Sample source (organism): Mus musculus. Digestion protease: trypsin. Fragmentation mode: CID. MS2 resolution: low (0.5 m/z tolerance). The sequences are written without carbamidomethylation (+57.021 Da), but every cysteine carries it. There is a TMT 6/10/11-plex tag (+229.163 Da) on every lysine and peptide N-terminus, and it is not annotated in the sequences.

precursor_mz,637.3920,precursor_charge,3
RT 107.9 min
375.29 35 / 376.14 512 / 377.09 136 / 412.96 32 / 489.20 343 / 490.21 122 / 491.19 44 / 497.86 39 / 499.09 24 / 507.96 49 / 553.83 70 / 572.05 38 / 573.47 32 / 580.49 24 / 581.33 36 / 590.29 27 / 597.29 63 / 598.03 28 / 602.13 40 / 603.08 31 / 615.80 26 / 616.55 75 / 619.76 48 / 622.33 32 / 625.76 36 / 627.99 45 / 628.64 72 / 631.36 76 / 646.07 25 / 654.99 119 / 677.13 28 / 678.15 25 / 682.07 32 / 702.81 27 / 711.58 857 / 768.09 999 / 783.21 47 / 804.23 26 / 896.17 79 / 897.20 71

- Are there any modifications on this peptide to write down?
  Nope.

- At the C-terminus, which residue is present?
  K (lysine).

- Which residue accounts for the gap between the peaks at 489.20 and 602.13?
  The gap equals 112.93 and corresponds to leucine or isoleucine (L/I), which has a residue mass of 113.08.

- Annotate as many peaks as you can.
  [(376.14, "y1 +K"), (489.20, "y2 +L"), (602.13, "y3 +L"), (804.23, "y5 +SD"), (783.21, "b5"), (654.99, "b10++"), (711.58, "b11++ +L"), (768.09, "b12++ +L"), (377.09, "y1 iso1"), (490.21, "y2 iso1")]

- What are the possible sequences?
  LDLPDLPLSDLLK (prob. 0.99)

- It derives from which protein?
  Cytospin-B (Specc1, Q5SXY1), residues 885 to 897.